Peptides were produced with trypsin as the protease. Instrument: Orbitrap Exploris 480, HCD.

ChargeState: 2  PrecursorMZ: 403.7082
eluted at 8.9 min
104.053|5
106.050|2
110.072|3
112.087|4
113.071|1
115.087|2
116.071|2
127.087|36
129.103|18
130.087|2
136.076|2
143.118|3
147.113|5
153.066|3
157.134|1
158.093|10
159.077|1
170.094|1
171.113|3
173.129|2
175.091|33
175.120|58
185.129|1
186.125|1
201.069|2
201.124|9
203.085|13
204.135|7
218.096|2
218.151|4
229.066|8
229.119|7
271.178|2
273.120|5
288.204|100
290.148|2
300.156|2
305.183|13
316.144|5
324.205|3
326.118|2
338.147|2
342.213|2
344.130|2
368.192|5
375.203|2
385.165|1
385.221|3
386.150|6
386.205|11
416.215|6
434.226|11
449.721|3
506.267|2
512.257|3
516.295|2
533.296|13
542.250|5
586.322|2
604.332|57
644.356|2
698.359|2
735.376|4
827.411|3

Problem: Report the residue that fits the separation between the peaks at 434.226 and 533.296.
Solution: They sit 99.070 apart, and that matches valine (V) (residue mass 99.068).

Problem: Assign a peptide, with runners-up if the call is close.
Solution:
1. AMAVETGK (99%)

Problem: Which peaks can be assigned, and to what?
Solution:
104.05: M immonium
129.10: y1-H2O
130.09: y1-NH3
147.11: y1
175.09: a2
186.13: y2-H2O
203.09: b2
204.14: y2
300.16: internal AVE
305.18: y3
368.19: y7++
416.22: y4-H2O
434.23: y4
533.30: y5
586.32: y6-H2O
604.33: y6
735.38: y7

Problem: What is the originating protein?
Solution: Phosphate transport regulator (DVU_2305, Q729P5, Nitratidesulfovibrio vulgaris), residues 120 to 127.